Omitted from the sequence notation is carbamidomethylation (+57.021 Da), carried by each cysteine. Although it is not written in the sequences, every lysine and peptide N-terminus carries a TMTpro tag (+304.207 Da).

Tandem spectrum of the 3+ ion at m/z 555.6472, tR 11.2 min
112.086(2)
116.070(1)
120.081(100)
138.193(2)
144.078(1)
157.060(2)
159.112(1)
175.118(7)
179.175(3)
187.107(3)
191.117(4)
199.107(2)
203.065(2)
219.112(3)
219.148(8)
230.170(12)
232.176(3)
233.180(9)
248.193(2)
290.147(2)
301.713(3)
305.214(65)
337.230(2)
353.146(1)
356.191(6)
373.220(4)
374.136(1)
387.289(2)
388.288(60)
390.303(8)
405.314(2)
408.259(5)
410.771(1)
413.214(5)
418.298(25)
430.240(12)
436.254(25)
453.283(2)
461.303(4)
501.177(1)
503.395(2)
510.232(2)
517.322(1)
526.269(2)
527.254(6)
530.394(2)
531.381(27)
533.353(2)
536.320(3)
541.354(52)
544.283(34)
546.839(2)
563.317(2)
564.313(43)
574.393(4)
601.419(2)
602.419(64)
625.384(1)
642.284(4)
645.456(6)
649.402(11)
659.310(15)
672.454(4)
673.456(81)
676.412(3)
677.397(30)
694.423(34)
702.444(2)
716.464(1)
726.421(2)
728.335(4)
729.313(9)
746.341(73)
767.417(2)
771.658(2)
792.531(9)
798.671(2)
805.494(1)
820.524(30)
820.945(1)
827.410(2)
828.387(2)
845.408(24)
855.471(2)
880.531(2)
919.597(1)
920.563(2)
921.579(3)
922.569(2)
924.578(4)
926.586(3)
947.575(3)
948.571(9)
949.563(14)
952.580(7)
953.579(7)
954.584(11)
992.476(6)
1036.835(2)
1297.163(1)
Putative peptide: LLAAFVSDNGPTR
Confidence: firm
Molecular formula: C68[13C]7H122N18[15N]2O22; Precursor mass error: -1.2 ppm; Backbone bonds with an ion: 11 of 12; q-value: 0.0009; From protein: Carnosine synthase 1 (CARNS1, A5YM72); Position in protein: 621-633; Protein's organism: Homo sapiens; Order taken from the database: P11-T12
Peak identities:
m/z 112.086: R-NH3 immonium
m/z 120.081: F immonium
m/z 159.112: int. VS-CO
m/z 175.118: y1
m/z 187.107: int. VS
m/z 191.117: int. AF-CO
m/z 199.107: int. PT
m/z 203.065: int. SD
m/z 219.112: int. AF
m/z 290.147: int. AAF
m/z 305.214: cleaved tag
m/z 356.191: y3-NH3
m/z 373.220: y3
m/z 390.303: a1
m/z 413.214: y4-NH3
m/z 418.298: b1
m/z 430.240: y4
m/z 526.269: y5-H2O
m/z 527.254: y5-NH3
m/z 531.381: b2
m/z 544.283: y5
m/z 602.419: b3
m/z 642.284: y6-NH3
m/z 645.456: a4
m/z 659.310: y6
m/z 673.456: b4
m/z 728.335: y7-H2O
m/z 729.313: y7-NH3
m/z 746.341: y7
m/z 792.531: a5
m/z 820.524: b5
m/z 828.387: y8-NH3
m/z 845.408: y8
m/z 919.597: b6
m/z 992.476: y9

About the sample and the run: Sample from Homo sapiens. Conditions of this sample: run type: fraction series; material: spinal cord tissue; extract: high-pH reversed-phase peptide fraction; fraction: 25. Digested with trypsin. Fragmentation was carried out by HCD, with Orbitrap Astral as the instrument.